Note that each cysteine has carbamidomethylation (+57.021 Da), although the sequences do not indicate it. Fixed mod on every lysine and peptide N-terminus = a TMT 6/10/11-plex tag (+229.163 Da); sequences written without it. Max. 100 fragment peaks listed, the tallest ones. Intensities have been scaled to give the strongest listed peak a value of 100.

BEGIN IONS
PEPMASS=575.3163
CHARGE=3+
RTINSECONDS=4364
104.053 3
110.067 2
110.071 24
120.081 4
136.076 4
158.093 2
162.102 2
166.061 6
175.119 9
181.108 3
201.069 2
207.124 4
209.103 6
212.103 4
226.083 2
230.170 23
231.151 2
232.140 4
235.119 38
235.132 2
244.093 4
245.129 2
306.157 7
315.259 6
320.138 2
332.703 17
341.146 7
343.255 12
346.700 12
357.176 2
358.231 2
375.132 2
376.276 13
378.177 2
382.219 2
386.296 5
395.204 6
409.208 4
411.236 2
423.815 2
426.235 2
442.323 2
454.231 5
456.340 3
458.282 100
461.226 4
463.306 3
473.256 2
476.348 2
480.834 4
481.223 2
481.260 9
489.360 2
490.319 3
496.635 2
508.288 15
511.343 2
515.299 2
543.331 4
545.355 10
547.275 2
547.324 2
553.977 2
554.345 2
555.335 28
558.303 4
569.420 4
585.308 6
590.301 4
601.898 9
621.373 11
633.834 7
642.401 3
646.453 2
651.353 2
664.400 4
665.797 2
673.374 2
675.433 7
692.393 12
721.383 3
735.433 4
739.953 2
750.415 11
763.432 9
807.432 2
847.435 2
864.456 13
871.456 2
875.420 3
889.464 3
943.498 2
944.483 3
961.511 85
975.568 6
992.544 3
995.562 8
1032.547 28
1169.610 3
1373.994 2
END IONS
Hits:
1. IDPHAPNEILYGR | 0.99
PTMs: only the fixed ones
Formula: C75[13C]4H123N20[15N]O22
Calculated monoisotopic mass: 1722.9256 Da
Error: +0.8 ppm
Share of listed intensity explained: 72%
Bonds covered: 12 of 12
Protein match: Glutathione S-transferase LANCL1 (LANCL1, A0ABI7Z5W9)
Species: Felis catus
Observed mass: 1722.927 Da
Identified fragments:
  110.071 imm. H
  136.076 imm. Y
  158.093 y1-NH3
  175.119 y1
  181.108 HA-CO internal
  207.124 PH-CO internal
  209.103 HA internal
  212.103 PN internal
  226.083 NE-H2O internal
  230.170 whole tag
  232.140 y2
  235.119 PH internal
  244.093 NE internal
  306.157 PHA internal
  315.259 a1
  341.146 PNE internal
  343.255 b1
  346.700 b4^2
  357.176 NEI internal
  378.177 y3-NH3
  382.219 b5^2
  395.204 y3
  454.231 PNEI internal
  458.282 b2
  481.260 y8^2
  508.288 y4
  555.335 b3
  585.308 y10^2
  621.373 y5
  633.834 y11^2
  664.400 a4
  692.393 b4
  735.433 a5
  750.415 y6
  763.432 b5
  847.435 y7-NH3
  864.456 y7
  943.498 y8-H2O
  944.483 y8-NH3
  961.511 y8
  1032.547 y9
  1169.610 y10

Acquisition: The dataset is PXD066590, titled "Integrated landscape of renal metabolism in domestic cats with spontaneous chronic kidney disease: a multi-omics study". In terms of species, the sample is from Felis catus. Sample conditions: material: kidney medulla. The peptides come from proteins digested with trypsin. What were the spectra measured on? Orbitrap Fusion Lumos.